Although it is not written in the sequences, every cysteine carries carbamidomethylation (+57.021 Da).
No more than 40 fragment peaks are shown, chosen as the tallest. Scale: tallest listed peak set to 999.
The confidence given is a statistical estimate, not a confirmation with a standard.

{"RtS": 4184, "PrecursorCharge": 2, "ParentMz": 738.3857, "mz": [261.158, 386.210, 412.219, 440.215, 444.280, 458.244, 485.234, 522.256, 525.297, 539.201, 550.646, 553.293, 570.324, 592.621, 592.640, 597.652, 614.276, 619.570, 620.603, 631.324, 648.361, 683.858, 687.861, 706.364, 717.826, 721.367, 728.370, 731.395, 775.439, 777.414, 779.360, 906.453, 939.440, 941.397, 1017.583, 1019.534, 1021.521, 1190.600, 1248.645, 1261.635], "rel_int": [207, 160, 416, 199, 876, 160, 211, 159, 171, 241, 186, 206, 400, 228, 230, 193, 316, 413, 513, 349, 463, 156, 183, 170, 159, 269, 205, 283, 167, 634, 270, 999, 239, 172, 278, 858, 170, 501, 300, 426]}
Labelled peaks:
440.215: b5-NH3
444.280: y4
553.293: b6-NH3
570.324: b6
631.324: y12^2+
648.361: y6
687.861: y13^2+
777.414: y7
906.453: y8
1019.534: y9
1190.600: y11
1261.635: y12
Best hit: TLAGNLEEGFPSLK - 0.99
Theoretical neutral mass: 1474.7668 Da; Explained intensity: 48%; Backbone bonds with an ion: 8 of 13; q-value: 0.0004; Source protein: Serum amyloid A like 1 (SAAL1, E1BD67)

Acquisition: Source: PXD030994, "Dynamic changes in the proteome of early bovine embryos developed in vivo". The sample material stems from Bos taurus. The proteins underwent trypsin digestion. Spectrometer: timsTOF Pro.